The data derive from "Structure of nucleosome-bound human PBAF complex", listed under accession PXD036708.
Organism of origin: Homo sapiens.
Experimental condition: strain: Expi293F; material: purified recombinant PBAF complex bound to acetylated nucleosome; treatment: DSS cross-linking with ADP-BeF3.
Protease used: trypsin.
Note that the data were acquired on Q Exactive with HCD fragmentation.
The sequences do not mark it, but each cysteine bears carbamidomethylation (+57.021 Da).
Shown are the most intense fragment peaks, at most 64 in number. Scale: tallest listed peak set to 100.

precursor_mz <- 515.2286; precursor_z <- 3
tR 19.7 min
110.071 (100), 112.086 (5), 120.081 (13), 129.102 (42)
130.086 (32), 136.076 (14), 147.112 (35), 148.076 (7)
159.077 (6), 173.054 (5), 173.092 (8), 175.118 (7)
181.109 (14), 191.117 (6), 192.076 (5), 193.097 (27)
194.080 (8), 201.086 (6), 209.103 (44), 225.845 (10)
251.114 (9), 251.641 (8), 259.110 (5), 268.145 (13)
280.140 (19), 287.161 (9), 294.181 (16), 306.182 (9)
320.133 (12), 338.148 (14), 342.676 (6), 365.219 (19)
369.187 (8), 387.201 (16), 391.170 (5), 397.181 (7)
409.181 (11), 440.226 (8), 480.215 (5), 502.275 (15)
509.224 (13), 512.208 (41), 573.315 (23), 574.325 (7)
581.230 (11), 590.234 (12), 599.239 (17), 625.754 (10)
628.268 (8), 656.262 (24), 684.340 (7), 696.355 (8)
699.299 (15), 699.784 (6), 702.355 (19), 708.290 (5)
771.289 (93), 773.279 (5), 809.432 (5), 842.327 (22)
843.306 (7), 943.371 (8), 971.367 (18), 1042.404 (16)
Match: (pyro)-EREDSGDAEAHAFK (likely)
Matched peaks:
110.071 (100) <imm H>, 112.086 (5) <imm R-NH3>, 120.081 (13) <imm F>, 129.102 (42) <y1-H2O>
130.086 (32) <y1-NH3>, 136.076 (14) <?>, 147.112 (35) <y1>, 148.076 (7) <?>
159.077 (6) <?>, 173.054 (5) <internal GD>, 173.092 (8) <internal AE-CO>, 175.118 (7) <?>
181.109 (14) <internal AH-CO>, 191.117 (6) <?>, 192.076 (5) <?>, 193.097 (27) <?>
194.080 (8) <?>, 201.086 (6) <internal AE>, 209.103 (44) <internal AH>, 225.845 (10) <?>
251.114 (9) <b2-NH3>, 251.641 (8) <y4²⁺>, 259.110 (5) <?>, 268.145 (13) <?>
280.140 (19) <internal AHA>, 287.161 (9) <y5²⁺>, 294.181 (16) <y2>, 306.182 (9) <?>
320.133 (12) <?>, 338.148 (14) <?>, 342.676 (6) <y6-H2O²⁺>, 365.219 (19) <y3>
369.187 (8) <a3>, 387.201 (16) <y7²⁺>, 391.170 (5) <?>, 397.181 (7) <b3>
409.181 (11) <internal AEAH>, 440.226 (8) <?>, 480.215 (5) <?>, 502.275 (15) <y4>
509.224 (13) <precursor-H2O³⁺>, 512.208 (41) <b4>, 573.315 (23) <y5>, 574.325 (7) <?>
581.230 (11) <b5-H2O>, 590.234 (12) <b11²⁺>, 599.239 (17) <b5>, 625.754 (10) <b12²⁺>
628.268 (8) <a6>, 656.262 (24) <b6>, 684.340 (7) <y6-H2O>, 696.355 (8) <?>
699.299 (15) <?>, 699.784 (6) <?>, 702.355 (19) <y6>, 708.290 (5) <?>
771.289 (93) <b7>, 773.279 (5) <?>, 809.432 (5) <?>, 842.327 (22) <b8>
843.306 (7) <?>, 943.371 (8) <a9>, 971.367 (18) <b9>, 1042.404 (16) <b10>